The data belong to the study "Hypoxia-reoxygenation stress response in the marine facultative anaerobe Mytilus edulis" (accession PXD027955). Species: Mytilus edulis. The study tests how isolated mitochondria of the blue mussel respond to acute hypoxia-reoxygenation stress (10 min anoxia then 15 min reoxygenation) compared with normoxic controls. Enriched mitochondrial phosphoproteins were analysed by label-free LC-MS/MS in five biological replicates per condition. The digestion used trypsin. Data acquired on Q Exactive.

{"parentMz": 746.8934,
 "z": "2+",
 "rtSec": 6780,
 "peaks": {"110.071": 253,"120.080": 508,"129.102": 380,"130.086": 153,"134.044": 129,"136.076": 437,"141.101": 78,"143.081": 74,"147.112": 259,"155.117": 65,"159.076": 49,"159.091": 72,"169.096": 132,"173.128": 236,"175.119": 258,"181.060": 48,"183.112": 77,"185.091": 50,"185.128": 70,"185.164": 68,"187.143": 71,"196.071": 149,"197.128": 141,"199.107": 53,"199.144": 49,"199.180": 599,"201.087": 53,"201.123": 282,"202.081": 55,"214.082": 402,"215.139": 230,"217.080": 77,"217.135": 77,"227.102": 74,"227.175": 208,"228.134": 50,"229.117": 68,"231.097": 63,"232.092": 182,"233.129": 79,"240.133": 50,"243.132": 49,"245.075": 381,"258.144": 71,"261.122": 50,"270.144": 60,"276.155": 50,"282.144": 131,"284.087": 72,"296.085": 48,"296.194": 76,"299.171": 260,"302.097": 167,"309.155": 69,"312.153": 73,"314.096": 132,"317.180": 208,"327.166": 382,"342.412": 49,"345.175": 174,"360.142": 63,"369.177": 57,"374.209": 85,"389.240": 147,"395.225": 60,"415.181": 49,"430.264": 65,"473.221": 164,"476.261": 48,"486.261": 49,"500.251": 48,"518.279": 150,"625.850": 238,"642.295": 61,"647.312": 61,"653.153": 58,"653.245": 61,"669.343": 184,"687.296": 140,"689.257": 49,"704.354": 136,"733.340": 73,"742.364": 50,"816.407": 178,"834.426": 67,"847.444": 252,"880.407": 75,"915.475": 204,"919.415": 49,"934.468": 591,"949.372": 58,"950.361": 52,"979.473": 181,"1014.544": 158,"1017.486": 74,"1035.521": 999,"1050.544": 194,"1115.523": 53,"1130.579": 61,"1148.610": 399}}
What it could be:
#1 GSSLLTSVTEELEK: 99%
Modifications: none; Elemental formula: C63H109N15O26; Monoisotopic mass: 1491.7668 Da; Error: +3.6 ppm; Share of listed intensity explained: 35%; Bond coverage: 10 of 13; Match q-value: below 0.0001; From protein: ARHGAP22_24_25 (MEDL_7274, A0A8S3QBJ0); Residues: 322-335; Precursor neutral mass: 1491.772 Da
Explained peaks: 147.112: y1; 276.155: y2; 389.240: y3; 518.279: y4; 647.312: y5; 847.444: y7; 934.468: y8; 1035.521: y9; 1148.610: y10; 232.092: b3; 345.175: b4; 129.102: y1-18; 130.086: y1-17; 258.144: y2-18; 1130.579: y10-18; 214.082: b3-18; 327.166: b4-18; 317.180: a4; 360.142: internal TEE; 473.221: internal TEEL